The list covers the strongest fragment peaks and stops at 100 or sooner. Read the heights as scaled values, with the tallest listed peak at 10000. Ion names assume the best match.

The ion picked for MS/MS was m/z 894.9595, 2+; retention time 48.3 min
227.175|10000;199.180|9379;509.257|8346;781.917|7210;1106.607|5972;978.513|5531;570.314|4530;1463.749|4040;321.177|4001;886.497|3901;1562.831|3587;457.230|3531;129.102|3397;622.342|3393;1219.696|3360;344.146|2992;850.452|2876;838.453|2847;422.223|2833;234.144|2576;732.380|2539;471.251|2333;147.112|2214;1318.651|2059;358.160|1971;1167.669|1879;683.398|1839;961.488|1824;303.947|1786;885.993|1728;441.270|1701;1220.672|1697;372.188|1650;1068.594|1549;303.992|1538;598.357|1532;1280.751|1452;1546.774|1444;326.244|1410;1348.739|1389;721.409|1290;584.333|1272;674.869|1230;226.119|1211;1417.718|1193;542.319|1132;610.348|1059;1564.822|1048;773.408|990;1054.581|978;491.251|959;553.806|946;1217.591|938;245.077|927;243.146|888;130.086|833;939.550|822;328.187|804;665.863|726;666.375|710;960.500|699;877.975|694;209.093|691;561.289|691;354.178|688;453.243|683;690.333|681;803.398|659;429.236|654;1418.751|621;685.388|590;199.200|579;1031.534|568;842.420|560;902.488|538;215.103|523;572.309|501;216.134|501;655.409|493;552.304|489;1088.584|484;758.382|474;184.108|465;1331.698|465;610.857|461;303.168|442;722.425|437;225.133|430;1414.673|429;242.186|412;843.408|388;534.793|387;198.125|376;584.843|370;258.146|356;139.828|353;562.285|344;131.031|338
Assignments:
y1 147.112
y5 561.289
y6 690.333
y8 902.488
y9 1031.534
y10 1217.591
y11 1318.651
y12 1417.718
y13 1546.774
b2 243.146
b3 372.188
b4 471.251
b5 572.309
b6 758.382
b12 1414.673
y1-H2O 129.102
y1-NH3 130.086
y2-H2O 258.146
b2-H2O 225.133
b2-NH3 226.119
b3-H2O 354.178
b4-H2O 453.243
Peptide call: NKEVTWEVLEGEVEK (prob. 90%)
Elemental formula: C79H125N19O28
Theoretical neutral mass: 1787.8941 Da
Precursor error: +5.8 ppm
Intensity explained: 14%
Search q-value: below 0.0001
Protein match: Lupus La protein (SSB, P05455)
Protein's organism: Homo sapiens
Residues whose order the peaks leave open: N1-K2, V8-L9, G11-E12, V13-E14

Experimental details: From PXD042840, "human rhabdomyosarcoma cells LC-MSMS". The sample material stems from Homo sapiens. Sample details: run type: blank. Digestion: trypsin. The instrument was Q Exactive HF, and the fragmentation method was HCD.